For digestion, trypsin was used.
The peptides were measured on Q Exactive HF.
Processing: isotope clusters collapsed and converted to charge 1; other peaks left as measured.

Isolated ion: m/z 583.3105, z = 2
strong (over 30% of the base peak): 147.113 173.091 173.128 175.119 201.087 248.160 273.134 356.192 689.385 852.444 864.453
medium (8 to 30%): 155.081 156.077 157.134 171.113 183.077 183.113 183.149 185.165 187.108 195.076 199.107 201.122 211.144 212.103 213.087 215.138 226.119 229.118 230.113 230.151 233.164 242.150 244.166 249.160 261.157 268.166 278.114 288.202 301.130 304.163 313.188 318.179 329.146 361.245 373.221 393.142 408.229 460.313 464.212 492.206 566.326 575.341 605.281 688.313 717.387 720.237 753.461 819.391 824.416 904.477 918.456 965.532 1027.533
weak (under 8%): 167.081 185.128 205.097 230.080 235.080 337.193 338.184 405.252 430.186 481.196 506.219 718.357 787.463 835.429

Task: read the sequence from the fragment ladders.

For precursor m/z 583.3105 and charge 2+: neutral mass 1164.606 Da.

y ladder, starting at 19.018 for water plus a proton, read from the C-terminus:
y1 147.113: +128.095 = K
y2 248.160: +101.047 = T
y3 361.245: +113.085 = L/I
y4 460.313: +99.068 = V
y5 575.341: +115.028 = D
y6 689.385: +114.044 = N
y7 852.444: +163.059 = Y
y8 965.532: +113.088 = L/I
End of the y ladder to MH+: 200.08 = a gap that may be A + E, or C + P (this step gives no order)

The b ladder begins at 1.007 (a proton) and is read from the N-terminus:
b2 201.087: +200.080 = a gap that may be A + E, or C + P (this step gives no order)
b? 918.456: +717.369 = an unassigned stretch
From the last b ion to the whole peptide (MH+, less water): 229.15 = a gap that may be K + T (this step gives no order)

So far the sequence reads [200.080]LYNDVLTK, with masses in place of the unread parts. L stands for leucine or isoleucine, which have the same mass.

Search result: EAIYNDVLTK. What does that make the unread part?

EA accounts for the 200.080 gap (calc. 200.080).
Its calculated mass is 1164.603 Da, and the precursor gives 1164.606.

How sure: confident, 99%
Peak assignments:
| m/z | ion |
|---|---|
| 147.113 | y1 |
| 173.091 | a2 |
| 183.077 | b2-H2O |
| 201.087 | b2 |
| 230.151 | y2-H2O |
| 248.160 | y2 |
| 329.146 | int(NDV) |
| 361.245 | y3 |
| 393.142 | int(YND) |
| 460.313 | y4 |
| 492.206 | int(YNDV) |
| 575.341 | y5 |
| 689.385 | y6 |
| 852.444 | y7 |
| 918.456 | b8 |
| 965.532 | y8 |